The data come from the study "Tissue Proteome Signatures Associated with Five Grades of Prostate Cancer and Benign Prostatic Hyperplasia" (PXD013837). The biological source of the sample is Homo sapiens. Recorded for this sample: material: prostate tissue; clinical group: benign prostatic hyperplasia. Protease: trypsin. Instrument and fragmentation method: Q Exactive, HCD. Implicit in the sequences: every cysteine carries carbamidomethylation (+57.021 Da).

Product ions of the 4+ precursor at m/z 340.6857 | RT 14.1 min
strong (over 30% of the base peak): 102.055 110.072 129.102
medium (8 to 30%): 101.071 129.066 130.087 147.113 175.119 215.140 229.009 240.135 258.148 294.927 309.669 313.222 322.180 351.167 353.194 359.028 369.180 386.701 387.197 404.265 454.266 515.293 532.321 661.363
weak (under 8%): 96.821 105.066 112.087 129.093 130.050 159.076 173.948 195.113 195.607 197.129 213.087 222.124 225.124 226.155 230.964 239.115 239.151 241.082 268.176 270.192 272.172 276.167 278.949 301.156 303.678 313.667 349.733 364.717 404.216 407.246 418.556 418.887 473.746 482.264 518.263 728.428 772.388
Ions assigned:
147.113: y1 +K
404.265: y3 +TR
532.321: y4 +Q
661.363: y5 +E
129.102: y1-H2O
130.087: y1-NH3
515.293: y4-NH3
258.148: y4-NH3++
322.180: y5-H2O++
772.388: y6-H2O
386.701: y6-H2O++
387.197: y6-NH3++
101.071: Q immonium
102.055: E immonium
112.087: R-NH3 immonium
Rank 1: AQKELEEQTRK, probability 0.90
Mass error: -1.2 ppm; Share of listed intensity explained: 46%; Backbone bonds with an ion: 4 of 10; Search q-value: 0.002; Source protein: Radixin (RDX, P35241); Organism: Homo sapiens; Precursor neutral mass: 1358.714 Da; Order not shown by the fragments: A1-E6, T9-R10